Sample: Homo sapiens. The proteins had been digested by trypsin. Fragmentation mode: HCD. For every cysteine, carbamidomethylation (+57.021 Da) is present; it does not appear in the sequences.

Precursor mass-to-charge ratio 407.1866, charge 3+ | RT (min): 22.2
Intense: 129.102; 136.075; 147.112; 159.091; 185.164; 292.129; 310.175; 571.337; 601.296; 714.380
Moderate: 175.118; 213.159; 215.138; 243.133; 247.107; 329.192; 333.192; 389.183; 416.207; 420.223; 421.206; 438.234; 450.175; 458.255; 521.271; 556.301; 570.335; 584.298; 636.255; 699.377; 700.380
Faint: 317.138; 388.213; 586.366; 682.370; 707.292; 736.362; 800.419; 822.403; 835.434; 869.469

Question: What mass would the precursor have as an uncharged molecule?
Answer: Result 1218.538 Da; calc: (m/z − 1.00728) × 3.

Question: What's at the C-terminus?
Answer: R = arginine.

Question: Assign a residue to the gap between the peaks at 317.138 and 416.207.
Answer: Gap of 99.069 observed, consistent with residue mass 99.068 for valine (V).

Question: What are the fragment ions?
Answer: 175.118: y1 +R, 450.175: y3 +CD, 636.255: y4 +W, 707.292: y5 +A, 317.138: b2 +CR, 416.207: b3 +V, 584.298: b5 +PA, 388.213: a3, 556.301: a5, 159.091: imm(W)

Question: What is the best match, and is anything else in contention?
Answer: CRVPAWCDR
Confidence in the match: 99%

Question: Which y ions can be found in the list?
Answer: y1, y3, y4 and y5.

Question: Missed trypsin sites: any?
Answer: The number of missed sites is 1: after R2.

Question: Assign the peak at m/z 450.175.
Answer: The identity of the m/z 450.175 peak is y3: the last 3 residues (CDR), charge 1+.

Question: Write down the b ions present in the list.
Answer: b2, b3 and b5.